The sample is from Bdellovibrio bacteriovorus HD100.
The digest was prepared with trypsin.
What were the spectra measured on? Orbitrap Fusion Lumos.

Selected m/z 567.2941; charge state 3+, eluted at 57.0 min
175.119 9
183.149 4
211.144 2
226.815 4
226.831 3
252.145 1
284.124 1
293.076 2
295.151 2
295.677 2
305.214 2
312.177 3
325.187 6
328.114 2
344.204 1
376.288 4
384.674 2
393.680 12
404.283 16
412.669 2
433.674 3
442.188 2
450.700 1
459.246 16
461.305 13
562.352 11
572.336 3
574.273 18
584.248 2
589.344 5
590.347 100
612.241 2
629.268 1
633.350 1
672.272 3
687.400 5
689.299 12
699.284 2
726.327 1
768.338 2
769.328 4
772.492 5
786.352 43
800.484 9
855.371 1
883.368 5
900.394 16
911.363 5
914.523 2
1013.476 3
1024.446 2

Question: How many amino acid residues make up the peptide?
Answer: 12 residues.

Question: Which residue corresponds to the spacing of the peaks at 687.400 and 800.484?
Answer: A gap of 113.084 fits leucine or isoleucine (L/I), residue mass 113.084.

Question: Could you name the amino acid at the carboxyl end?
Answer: R = arginine.

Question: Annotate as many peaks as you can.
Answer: y1 +R at 175.12; y2 +H at 312.18; y3 +F at 459.25; y4 +D at 574.27; y5 +D at 689.30; y6 +P at 786.35; y6^2+ at 393.68; y7 +N at 900.39; y7^2+ at 450.70; y8 +L at 1013.48; b1 +[TMTpro]-V at 404.28; b2 +G at 461.31; b3 +E at 590.35; b4 +P at 687.40; b5 +L at 800.48; b6 +N at 914.52; y2-NH3 at 295.15; y5-NH3 at 672.27; y6-H2O at 768.34; y6-NH3 at 769.33; y6-H2O^2+ at 384.67; y7-NH3 at 883.37; y7-NH3^2+ at 442.19; b3-H2O at 572.34; a1 at 376.29; a3 at 562.35; a5 at 772.49; int. PL-CO at 183.15; int. PL at 211.14; int. GEP at 284.12; int. PLN at 325.19; int. PDD at 328.11; int. PDDFH at 612.24; whole tag at 305.21

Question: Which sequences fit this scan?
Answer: [TMTpro]-VGEPLNPDDFHR
Match confidence: 0.99
Other candidates: nothing close

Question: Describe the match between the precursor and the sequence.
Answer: From the calculated m/z, 567.2956, an error of -2.7 ppm follows.